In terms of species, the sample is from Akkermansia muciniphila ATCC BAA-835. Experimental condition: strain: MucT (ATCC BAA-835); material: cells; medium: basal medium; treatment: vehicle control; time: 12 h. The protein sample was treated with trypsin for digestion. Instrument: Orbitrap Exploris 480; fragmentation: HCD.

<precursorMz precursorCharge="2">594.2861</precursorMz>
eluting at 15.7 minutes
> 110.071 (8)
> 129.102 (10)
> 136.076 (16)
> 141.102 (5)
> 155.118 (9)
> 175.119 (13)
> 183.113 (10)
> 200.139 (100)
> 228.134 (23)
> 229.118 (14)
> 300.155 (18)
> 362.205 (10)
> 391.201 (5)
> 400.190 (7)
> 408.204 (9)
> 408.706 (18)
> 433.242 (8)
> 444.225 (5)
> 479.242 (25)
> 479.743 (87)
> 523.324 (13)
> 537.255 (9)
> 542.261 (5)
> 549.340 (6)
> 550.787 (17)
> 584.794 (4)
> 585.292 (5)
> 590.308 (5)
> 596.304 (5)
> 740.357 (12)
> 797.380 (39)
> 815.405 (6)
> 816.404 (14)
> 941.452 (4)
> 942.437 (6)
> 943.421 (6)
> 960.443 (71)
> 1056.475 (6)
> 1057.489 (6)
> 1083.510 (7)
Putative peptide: NIYGGSYANTK
Reliability: 90%
Modified residues: none
Monoisotopic mass: 1186.5619 Da
Error: -3.5 ppm
Neutral mass: 1186.558 Da
Annotation: 200.139 -> a2; 960.443 -> y9; 797.380 -> y8; 228.134 -> b2; 136.076 -> Y immonium; 740.357 -> y7; 129.102 -> y1-H2O; 362.205 -> y3; 433.242 -> y4; 942.437 -> y9-H2O; 943.421 -> y9-NH3; 596.304 -> y5; 391.201 -> b3